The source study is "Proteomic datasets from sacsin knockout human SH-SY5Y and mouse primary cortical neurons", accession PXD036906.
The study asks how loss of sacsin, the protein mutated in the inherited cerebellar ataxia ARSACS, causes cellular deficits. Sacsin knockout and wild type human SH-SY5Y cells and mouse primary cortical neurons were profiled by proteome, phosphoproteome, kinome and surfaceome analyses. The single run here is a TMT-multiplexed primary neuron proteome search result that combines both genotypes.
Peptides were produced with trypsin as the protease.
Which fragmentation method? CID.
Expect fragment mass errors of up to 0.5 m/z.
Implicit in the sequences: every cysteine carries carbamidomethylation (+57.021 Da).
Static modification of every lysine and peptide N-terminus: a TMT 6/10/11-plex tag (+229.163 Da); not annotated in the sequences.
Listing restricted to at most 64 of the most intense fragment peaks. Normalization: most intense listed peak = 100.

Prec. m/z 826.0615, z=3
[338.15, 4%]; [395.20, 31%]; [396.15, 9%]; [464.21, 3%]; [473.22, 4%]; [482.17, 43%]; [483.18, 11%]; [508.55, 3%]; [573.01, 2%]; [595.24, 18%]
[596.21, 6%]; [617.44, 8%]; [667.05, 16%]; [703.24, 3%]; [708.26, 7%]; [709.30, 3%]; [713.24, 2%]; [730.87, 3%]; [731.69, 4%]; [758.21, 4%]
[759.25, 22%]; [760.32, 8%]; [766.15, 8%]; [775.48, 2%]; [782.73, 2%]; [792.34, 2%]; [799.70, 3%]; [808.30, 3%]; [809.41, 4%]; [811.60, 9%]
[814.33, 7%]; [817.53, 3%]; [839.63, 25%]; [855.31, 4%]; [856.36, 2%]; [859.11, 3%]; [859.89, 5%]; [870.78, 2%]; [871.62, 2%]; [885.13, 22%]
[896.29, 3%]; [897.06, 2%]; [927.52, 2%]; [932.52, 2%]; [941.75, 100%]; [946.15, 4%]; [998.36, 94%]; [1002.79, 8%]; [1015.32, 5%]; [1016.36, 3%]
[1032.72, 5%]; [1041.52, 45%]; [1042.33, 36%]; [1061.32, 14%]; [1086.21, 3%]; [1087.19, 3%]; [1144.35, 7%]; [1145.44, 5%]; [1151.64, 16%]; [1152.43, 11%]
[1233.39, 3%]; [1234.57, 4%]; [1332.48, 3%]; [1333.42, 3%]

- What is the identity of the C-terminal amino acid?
  Arginine (R).

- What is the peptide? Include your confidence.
    WDEVPDDFVECFILSGYR - almost certain

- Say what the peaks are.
  338.15 y2+, 395.20 y3+, 396.15 y3+ 13C, 464.21 y4-H2O+, 482.17 y4+, 483.18 y4+ 13C, 595.24 y5+, 596.21 y5+ 13C, 617.44 b8++, 667.05 b9++, 708.26 y6+, 709.30 y6+ 13C, 759.25 b4+, 760.32 b4+ 13C, 811.60 b11++, 855.31 y7+, 885.13 b12++, 941.75 b13++, 998.36 b14++ or y8-NH3+, 1015.32 y8+, 1016.36 y8+ 13C, 1041.52 b15++, 1061.32 b16-H2O++ or b16-NH3++, 1151.64 b17++, 1233.39 b8+, 1332.48 b9+, 1333.42 b9+ 13C

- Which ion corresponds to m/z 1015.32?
  That peak, m/z 1015.32, is y8+: the last 8 residues (CFILSGYR), charge 1+.

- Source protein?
  Membrane progesterone receptor epsilon (Paqr9, Q6TCG2), residues 45 to 62.

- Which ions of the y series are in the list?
  y2, y3, y4, y5, y6, y7 and y8.

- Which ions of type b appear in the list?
  b4, b8, b9, b11, b12, b13, b15 and b17.